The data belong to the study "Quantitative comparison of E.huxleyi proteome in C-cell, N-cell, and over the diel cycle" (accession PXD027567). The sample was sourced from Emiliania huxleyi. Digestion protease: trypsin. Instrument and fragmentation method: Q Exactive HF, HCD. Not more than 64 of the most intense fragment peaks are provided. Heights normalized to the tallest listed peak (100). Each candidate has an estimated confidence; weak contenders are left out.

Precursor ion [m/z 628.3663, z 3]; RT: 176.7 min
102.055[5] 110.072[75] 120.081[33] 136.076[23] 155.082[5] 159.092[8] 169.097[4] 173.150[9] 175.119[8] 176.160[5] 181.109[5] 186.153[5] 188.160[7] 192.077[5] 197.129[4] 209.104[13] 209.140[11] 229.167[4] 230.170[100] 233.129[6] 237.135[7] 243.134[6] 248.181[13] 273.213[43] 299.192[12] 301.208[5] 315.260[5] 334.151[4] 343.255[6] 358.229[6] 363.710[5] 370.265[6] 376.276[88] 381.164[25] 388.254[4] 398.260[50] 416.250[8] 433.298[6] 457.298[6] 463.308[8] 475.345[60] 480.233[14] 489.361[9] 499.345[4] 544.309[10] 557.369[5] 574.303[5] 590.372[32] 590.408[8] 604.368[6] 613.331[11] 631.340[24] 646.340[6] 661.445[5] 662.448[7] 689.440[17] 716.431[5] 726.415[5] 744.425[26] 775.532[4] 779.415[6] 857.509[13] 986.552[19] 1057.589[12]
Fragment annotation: imm. E (102.055), imm. H (110.072), imm. W (159.092), int AH-CO (181.109), int AH (209.104), int HV-CO (209.140), cleaved tag (230.170), int HV (237.135), int IE (243.134), y1 (376.276), a1 (388.254), b1 (416.250), y2 (475.345), b2 (544.309), y3 (590.372), b3-H2O (613.331), b3 (631.340), y4 (689.440), a4 (716.431), b4-H2O (726.415), b4 (744.425), b5 (857.509), b6 (986.552), b7 (1057.589)
Proposed peptides:
#1 (tmt)-WQSLIEAHVDVK(tmt) (confidence 99%)
Formula: C81[13C]8H141N19[15N]2O23 | Monoisotopic mass: 1882.0718 Da | Error: +2.8 ppm | Intensity explained: 59% | Backbone bonds with an ion: 11 of 11 | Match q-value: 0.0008 | Measured neutral mass: 1882.077 Da